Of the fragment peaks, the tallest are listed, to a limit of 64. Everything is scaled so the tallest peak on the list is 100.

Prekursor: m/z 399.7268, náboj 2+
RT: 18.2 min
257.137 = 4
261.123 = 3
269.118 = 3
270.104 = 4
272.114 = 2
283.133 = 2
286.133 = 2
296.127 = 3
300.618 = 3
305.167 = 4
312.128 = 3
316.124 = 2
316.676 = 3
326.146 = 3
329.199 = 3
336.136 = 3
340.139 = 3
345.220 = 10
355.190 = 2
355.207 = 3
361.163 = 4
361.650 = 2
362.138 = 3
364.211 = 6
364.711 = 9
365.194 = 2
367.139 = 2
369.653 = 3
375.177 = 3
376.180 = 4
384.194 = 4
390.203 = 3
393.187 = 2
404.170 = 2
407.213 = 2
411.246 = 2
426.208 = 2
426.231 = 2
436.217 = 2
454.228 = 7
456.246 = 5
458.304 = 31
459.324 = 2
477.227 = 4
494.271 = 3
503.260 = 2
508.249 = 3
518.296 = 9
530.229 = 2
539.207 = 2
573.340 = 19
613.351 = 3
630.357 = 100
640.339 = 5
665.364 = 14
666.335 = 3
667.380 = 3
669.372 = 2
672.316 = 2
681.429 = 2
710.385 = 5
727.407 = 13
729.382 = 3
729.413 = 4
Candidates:
#1 APGDLAVR (prob. 99%)
PTMs: none
Calculated monoisotopic mass: 797.4396 Da
Error: -0.6 ppm
Bonds covered: 5 of 7
Protein match: Tetratricopeptide repeat-containing 2OG-Fe(II) oxygenase (CCNA_02909, A0A0H3CAZ9)
Organism: Caulobacter vibrioides
Measured neutral mass: 797.439 Da
Annotation:
345.220,y3
355.207,y7-H2O++
364.211,y7++
426.231,a5
436.217,b5-H2O
454.228,b5
458.304,y4
573.340,y5
630.357,y6
710.385,y7-NH3
727.407,y7

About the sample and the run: The sample comes from Caulobacter vibrioides NA1000. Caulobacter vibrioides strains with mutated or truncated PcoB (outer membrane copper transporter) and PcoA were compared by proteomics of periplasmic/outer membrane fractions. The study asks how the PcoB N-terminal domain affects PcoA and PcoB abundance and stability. Recorded for this sample: strain: NA1000; medium: PYE. Digest: trypsin. Run on timsTOF Pro.